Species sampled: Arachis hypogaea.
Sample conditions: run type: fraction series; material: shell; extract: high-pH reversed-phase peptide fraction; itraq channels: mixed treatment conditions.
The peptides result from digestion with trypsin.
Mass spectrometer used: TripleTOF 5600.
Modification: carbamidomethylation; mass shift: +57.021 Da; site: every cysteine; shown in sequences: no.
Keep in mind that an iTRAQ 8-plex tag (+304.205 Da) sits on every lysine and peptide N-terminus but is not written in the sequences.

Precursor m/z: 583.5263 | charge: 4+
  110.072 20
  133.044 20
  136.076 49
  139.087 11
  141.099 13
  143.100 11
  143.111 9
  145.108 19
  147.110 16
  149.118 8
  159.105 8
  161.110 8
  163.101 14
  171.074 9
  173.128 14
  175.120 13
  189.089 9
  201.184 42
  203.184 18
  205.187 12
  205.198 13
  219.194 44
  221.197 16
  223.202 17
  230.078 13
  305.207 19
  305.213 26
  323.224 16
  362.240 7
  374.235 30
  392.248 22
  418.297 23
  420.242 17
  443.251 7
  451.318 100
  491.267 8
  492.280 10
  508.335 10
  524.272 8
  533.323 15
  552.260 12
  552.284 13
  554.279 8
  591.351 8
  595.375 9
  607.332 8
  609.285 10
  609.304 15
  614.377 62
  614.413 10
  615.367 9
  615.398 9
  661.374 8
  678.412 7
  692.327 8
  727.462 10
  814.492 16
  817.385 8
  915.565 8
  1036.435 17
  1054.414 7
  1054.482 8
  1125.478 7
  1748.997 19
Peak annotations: 451.32 is y1, 614.38 is y2, 136.08 is immonium Y, 305.21 is intact tag, 392.25 is b1, 133.04 is immonium C(cam), 1036.44 is b8-18, 814.49 is y4, 609.30 is b3, 552.28 is b2, 230.08 is int(DGG), 727.46 is y3, 524.27 is a2, 692.33 is b4-18, 1125.48 is b9
Proposed peptide: SCGTDGGDACMTSLYK
Probability correct: 0.99
Theoretical neutral mass: 2330.0802 Da | Matched intensity: 37% | Cleavages seen: 8 of 15 | Neutral mass: 2330.076 Da | Order taken from the database: T4-A9, C10-T12